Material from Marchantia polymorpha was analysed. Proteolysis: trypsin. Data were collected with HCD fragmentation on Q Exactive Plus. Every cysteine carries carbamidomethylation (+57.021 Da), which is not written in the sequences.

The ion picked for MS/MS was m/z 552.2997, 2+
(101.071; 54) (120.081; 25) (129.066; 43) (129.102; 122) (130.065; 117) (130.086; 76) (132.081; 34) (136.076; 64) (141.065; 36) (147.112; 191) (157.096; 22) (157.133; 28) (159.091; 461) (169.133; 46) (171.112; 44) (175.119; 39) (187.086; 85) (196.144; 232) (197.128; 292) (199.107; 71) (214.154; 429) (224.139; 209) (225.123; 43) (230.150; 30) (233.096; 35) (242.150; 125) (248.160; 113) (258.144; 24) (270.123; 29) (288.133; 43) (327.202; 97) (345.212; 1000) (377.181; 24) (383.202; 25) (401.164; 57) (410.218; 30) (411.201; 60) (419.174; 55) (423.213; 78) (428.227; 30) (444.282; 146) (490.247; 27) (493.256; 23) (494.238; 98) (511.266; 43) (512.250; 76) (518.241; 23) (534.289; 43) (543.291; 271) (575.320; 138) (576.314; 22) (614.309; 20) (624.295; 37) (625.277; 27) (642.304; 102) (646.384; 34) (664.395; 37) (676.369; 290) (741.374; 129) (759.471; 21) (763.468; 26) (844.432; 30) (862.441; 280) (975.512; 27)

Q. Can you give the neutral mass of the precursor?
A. Computed: 1102.585 Da. Method: (m/z − 1.00728) × 2.

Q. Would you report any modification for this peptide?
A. No modification to report.

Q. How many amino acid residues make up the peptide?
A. 9 residues.

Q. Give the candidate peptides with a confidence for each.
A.
  QLWTMVPTK: 99%

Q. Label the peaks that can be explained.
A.
- 147.11: y1 +K
- 248.16: y2 +T
- 345.21: y3 +P
- 444.28: y4 +V
- 575.32: y5 +M
- 676.37: y6 +T
- 862.44: y7 +W
- 242.15: b2 +QL
- 428.23: b3 +W
- 129.10: y1-H2O
- 130.09: y1-NH3
- 230.15: y2-H2O
- 327.20: y3-H2O
- 844.43: y7-H2O
- 423.21: y7-NH3^2
- 224.14: b2-H2O
- 225.12: b2-NH3
- 410.22: b3-H2O
- 411.20: b3-NH3
- 511.27: b4-H2O
- 512.25: b4-NH3
- 642.30: b5-H2O
- 741.37: b6-H2O
- 101.07: a1
- 214.15: a2
- 543.29: precursor-H2O^2
- 169.13: int VP-CO
- 171.11: int PT-CO
- 197.13: int VP
- 199.11: int PT
- 233.10: int TM
- 270.12: int WT-H2O
- 288.13: int WT
- 401.16: int WTM-H2O
- 419.17: int WTM
- 518.24: int WTMV
- 159.09: W immonium